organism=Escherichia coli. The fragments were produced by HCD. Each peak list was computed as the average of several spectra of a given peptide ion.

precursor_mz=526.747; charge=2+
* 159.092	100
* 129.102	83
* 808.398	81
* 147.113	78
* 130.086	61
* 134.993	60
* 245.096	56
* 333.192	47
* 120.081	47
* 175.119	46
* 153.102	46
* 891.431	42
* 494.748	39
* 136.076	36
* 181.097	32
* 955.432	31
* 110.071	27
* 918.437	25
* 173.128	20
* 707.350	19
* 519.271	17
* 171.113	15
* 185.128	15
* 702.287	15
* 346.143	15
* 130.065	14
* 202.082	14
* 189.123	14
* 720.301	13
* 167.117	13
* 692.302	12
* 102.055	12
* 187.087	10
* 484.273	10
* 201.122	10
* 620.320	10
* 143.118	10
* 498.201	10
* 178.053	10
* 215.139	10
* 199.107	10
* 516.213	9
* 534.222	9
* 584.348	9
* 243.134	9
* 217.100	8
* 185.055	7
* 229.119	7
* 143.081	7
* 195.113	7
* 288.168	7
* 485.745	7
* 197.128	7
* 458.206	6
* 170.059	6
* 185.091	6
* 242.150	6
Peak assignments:
129.102	y1-18
130.086	y1-17
147.113	y1
159.092	Imm-W
181.097	b2-64
217.100	a2
245.096	b2
333.192	y2
346.143	b3
494.748	parent-64^2
516.213	b5-18
519.271	y3
534.222	b5
620.320	y4
692.302	a6
702.287	b6-18
707.350	y5
720.301	b6
808.398	y6
891.431	y7-64
955.432	y7
Call: PM(+15.99)TSTWWK
Confidence: high
PTMs: oxidation on M2
Theoretical neutral mass: 1051.4797 Da
Bonds covered: 7 of 7
Protein: Fumarate reductase subunit C (frdC, P0A8Q0)
Location: 11-18
Organism: Escherichia coli